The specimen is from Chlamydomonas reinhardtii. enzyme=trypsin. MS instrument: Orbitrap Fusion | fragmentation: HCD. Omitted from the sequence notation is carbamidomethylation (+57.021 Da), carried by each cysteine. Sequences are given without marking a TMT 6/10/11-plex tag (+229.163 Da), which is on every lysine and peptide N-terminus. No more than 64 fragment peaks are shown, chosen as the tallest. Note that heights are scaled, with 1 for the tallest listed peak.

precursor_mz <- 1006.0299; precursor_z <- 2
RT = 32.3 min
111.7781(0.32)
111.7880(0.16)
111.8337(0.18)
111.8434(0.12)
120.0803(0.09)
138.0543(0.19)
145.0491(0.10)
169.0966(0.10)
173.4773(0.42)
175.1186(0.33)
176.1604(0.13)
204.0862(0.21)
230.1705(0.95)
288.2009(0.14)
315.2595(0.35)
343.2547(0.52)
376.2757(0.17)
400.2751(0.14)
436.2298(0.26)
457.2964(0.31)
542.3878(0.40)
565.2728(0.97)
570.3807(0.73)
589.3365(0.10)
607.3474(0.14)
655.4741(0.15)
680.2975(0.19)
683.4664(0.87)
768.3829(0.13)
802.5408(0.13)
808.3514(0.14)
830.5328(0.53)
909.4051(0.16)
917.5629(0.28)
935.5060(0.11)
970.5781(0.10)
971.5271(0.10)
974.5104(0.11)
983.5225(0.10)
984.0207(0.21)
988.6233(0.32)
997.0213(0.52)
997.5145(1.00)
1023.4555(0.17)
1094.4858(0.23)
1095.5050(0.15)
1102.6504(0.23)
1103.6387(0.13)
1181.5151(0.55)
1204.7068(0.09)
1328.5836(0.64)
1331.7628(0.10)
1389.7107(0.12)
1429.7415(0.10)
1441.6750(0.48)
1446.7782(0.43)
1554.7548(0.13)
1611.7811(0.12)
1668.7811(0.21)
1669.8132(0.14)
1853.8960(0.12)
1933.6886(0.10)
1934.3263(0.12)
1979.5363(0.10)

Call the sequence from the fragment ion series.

With a charge of 2+, the precursor at m/z 1006.0299 amounts to 2010.045 Da as a neutral molecule.

y series | from C-terminus | start H2O + H+ (19.018):
y1 175.1186: +156.1008 = R
y3 436.2298: +261.1112 = a gap that fits F + N (order open)
y4 565.2728: +129.0430 = E
y5 680.2975: +115.0247 = D
y6 808.3514: +128.0539 = Q
y7 909.4051: +101.0537 = T
y8 1023.4555: +114.0504 = N
y9 1094.4858: +71.0303 = A
y10 1181.5151: +87.0293 = S
y11 1328.5836: +147.0685 = F
y12 1441.6750: +113.0914 = L/I
y13 1554.7548: +113.0798 = L/I
y14 1611.7811: +57.0263 = G
Remainder from the last y ion to MH+: 399.27 = a gap that fits A + V, or G + L/I, after taking off the terminal +229.16 (order open)

b-ion ladder, read starting at the N-terminus, from a single proton (1.007):
b1 343.2547: +342.2474 = L/I with the terminal +229.16
b2 400.2751: +57.0204 = G
b3 457.2964: +57.0213 = G
b4 570.3807: +113.0843 = L/I
b5 683.4664: +113.0857 = L/I
b6 830.5328: +147.0664 = F
b7 917.5629: +87.0301 = S
b9 1102.6504: +185.0875 = a gap that fits A + N, or G + Q (order open)
b11 1331.7628: +229.1124 = a gap that fits Q + T (order open)
b12 1446.7782: +115.0154 = D

Result: LGGLLFSANTQDE[261.1112 Da]R, incomplete where a mass is shown. L stands for leucine or isoleucine, which have the same mass.

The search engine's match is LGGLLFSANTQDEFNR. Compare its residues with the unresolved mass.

FN accounts for the 261.1112 gap (calc. 261.111).
The peptide's calculated mass is 2010.037 Da.

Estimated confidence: almost certain
Interpreted peaks: 120.0803 immonium F, 175.1186 y1, 230.1705 whole tag, 315.2595 a1, 343.2547 b1, 400.2751 b2, 436.2298 y3, 457.2964 b3, 542.3878 a4, 565.2728 y4, 570.3807 b4, 655.4741 a5, 680.2975 y5, 683.4664 b5, 802.5408 a6, 808.3514 y6, 830.5328 b6, 909.4051 y7, 917.5629 b7, 997.0213 precursor-H2O^2, 997.5145 precursor-NH3^2, 1023.4555 y8, 1094.4858 y9, 1102.6504 b9, 1181.5151 y10, 1328.5836 y11, 1331.7628 b11, 1429.7415 b12-NH3, 1441.6750 y12, 1446.7782 b12, 1554.7548 y13, 1611.7811 y14, 1668.7811 y15